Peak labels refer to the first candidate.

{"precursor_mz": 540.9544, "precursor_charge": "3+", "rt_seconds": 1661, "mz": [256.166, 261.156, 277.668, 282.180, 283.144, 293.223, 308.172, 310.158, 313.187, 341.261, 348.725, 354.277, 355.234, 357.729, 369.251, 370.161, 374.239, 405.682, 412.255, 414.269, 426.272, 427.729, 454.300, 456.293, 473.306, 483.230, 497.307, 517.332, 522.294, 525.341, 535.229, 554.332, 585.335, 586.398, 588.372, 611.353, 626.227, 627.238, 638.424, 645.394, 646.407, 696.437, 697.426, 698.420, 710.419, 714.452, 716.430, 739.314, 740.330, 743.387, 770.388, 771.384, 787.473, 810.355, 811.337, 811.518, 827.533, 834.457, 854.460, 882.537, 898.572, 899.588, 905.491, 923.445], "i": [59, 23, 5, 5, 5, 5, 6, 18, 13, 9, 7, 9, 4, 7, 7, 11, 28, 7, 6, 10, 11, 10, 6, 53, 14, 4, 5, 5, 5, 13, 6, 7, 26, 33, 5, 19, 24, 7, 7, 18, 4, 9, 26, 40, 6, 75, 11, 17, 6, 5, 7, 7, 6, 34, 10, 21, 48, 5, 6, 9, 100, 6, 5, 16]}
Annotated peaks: y4 (456.29), y5 (585.34), y6 (698.42), y7 (811.52), y8 (882.54), b6 (626.23), b7 (739.31), b7++ (370.16), b8 (810.36), b8++ (405.68), b9 (923.45), internal PAL (282.18)
Match: AHADAC(cam)LALLEPALR, 0.90
Modifications: carbamidomethylation on C6
Theoretical neutral mass: 1619.8454 Da
Intensity explained: 26%
Cleavages seen: 6 of 14
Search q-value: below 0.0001
From protein: Non-ribosomal peptide synthetase/polyketide synthase (MXAN_3779, Q1D5W2)
Position in protein: 6981-6995
Probable co-eluting peptide: ALAIQLVINK (2+, m/z 541.85): b3 (256.17), y2 (261.16), b4 (369.25), y3 (374.24), y4 (473.31), b5 (497.31), y6 (714.45), y7 (827.53), y8 (898.57)

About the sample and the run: The sample was prepared from Myxococcus xanthus. Recorded for this sample: material: cells; treatment: biotin 100 µM and cephalexin 35 µg/ml; time: 4 h; medium: 1% CTT liquid medium; extract: streptavidin enrichment of biotinylated proteins, on-bead tryptic digest. The enzyme used for digestion was trypsin. How were the spectra acquired? On Orbitrap Exploris 480, using HCD.